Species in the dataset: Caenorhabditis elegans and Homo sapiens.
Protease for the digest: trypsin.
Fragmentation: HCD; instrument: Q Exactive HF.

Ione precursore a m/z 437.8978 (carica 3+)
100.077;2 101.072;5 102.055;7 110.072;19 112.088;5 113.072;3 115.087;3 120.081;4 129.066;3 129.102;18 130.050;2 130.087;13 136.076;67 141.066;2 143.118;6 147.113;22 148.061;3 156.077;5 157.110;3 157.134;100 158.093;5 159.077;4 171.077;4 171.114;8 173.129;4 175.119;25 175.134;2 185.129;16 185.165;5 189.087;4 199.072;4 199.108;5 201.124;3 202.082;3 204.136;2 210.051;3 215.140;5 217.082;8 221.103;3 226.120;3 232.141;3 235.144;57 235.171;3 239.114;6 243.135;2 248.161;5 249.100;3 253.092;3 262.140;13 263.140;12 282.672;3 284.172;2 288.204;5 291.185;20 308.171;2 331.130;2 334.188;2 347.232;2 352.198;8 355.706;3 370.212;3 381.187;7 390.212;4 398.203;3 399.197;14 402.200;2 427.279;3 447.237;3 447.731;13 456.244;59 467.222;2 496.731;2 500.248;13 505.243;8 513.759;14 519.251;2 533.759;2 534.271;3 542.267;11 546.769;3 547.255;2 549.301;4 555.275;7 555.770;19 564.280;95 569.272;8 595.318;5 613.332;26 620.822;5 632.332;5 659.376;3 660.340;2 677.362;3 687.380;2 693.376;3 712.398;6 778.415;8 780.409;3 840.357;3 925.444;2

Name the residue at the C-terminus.
That is arginine (R).

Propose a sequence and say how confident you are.
AITDNSEHRIR (prob. 0.99)

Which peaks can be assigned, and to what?
175.119: y1, 288.204: y2, 291.185: y4 2+, 355.706: y5 2+, 456.244: y7 2+, 513.759: y8 2+, 564.280: y9 2+, 620.822: y10 2+, 185.129: b2, 157.110: y1-H2O, 158.093: y1-NH3, 427.279: y3-NH3, 282.672: y4-NH3 2+, 693.376: y5-NH3, 780.409: y6-NH3, 447.237: y7-H2O 2+, 447.731: y7-NH3 2+, 505.243: y8-NH3 2+, 555.275: y9-H2O 2+, 555.770: y9-NH3 2+, 157.134: a2, 189.087: internal-TD-CO, 199.072: internal-TD-H2O, 202.082: internal-NS, 215.140: internal-IT, 217.082: internal-TD, 102.055: imm(E), 110.072: imm(H), 112.088: imm(R-NH3)

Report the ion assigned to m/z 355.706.
The ion observed at m/z 355.706 is y5 2+. It represents the last 5 residues (EHRIR), charge 2+.

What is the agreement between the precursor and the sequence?
We calculate m/z 437.8970, so the error is +1.9 ppm.

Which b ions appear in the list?
b2.

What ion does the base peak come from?
It is a2 at m/z 157.134: the first 2 residues (AI), charge 1+, minus CO.